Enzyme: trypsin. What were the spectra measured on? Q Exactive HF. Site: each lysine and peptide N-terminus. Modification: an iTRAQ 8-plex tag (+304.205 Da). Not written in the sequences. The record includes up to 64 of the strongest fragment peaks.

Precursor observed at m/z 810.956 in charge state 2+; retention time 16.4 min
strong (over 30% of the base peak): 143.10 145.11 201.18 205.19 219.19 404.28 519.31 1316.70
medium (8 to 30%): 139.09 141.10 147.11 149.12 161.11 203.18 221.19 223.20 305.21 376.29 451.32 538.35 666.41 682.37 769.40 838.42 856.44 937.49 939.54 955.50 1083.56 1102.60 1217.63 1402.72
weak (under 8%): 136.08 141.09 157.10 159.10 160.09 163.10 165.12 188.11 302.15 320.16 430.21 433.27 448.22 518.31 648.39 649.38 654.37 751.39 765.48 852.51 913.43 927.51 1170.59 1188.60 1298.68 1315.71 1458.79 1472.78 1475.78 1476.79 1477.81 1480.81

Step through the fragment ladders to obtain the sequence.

The precursor sits at m/z 810.956 with charge 2+, so the neutral mass is 1619.897 Da.

Series: y; read from: C-terminus; start: water plus a proton (19.018):
y1 451.32: +432.30 = K(+304.21)
y2 538.35: +87.03 = S
y3 666.41: +128.06 = Q
y4 765.48: +99.07 = V
y5 852.51: +87.03 = S
y6 939.54: +87.03 = S
y7 1102.60: +163.06 = Y
y8 1217.63: +115.03 = D
Delta (MH+ - last y): 403.27 = V with the terminal +304.21

b-ion ladder, read starting at the N-terminus, from a single proton (1.007):
b1 404.28: +403.27 = V with the terminal +304.21
b2 519.31: +115.03 = D
b3 682.37: +163.06 = Y
b4 769.40: +87.03 = S
b5 856.44: +87.04 = S
b6 955.50: +99.06 = V
b7 1083.56: +128.06 = Q
b8 1170.59: +87.03 = S
Remaining mass between the last b ion and MH+ - H2O: 432.30 = K(+304.21)

Record: peptide VDYSSVQSK, matched; mass 1619.898 Da, calculated.

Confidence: confident, 99%
Peaks accounted for: 136.08 [imm. Y], 305.21 [intact tag], 376.29 [a1], 404.28 [b1], 451.32 [y1], 519.31 [b2], 538.35 [y2], 649.38 [y3-NH3], 654.37 [a3], 666.41 [y3], 682.37 [b3], 751.39 [b4-H2O], 765.48 [y4], 769.40 [b4], 838.42 [b5-H2O], 852.51 [y5], 856.44 [b5], 927.51 [a6], 937.49 [b6-H2O], 939.54 [y6], 955.50 [b6], 1083.56 [b7], 1102.60 [y7], 1170.59 [b8], 1217.63 [y8]